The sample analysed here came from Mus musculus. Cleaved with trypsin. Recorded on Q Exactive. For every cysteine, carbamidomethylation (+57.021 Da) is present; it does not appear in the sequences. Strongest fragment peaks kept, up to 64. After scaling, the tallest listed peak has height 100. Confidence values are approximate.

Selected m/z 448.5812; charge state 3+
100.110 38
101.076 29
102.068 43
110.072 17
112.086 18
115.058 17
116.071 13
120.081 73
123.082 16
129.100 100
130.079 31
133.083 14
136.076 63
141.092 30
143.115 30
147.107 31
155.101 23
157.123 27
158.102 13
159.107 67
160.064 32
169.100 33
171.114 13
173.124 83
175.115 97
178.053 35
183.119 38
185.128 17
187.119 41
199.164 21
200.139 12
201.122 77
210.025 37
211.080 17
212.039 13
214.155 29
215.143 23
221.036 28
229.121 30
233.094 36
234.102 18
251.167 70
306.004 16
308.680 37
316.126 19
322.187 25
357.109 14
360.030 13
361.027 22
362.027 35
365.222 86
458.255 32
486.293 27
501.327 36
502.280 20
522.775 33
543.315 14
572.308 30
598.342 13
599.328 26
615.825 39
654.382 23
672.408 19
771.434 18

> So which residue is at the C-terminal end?
Arginine [R].

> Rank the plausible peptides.
1. LSVEADIN(+0.98)GLRR (0.99)

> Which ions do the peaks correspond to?
365.22 = y6++, 201.12 = b2, 251.17 = y4++, 615.83 = y11++, 308.68 = y5++, 501.33 = y4, 522.78 = y9++, 458.26 = y8++, 572.31 = y10++, 599.33 = y5-NH3, 112.09 = R-NH3 immonium